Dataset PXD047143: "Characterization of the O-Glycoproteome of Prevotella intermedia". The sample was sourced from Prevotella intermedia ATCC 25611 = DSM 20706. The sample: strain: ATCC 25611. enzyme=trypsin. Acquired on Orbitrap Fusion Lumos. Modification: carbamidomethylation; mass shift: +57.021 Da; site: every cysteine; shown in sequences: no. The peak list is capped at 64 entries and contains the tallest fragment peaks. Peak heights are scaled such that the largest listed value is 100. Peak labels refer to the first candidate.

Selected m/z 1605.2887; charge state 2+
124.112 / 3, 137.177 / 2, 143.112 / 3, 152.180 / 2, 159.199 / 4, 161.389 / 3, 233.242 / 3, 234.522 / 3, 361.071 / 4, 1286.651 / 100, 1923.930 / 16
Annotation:
y11+	1286.651
b15+	1923.930
Proposed peptides:
1. [+42.0106]-NYYIITETNWAKLRDEILSLAESCHK	0.60
Measured neutral mass: 3208.563 Da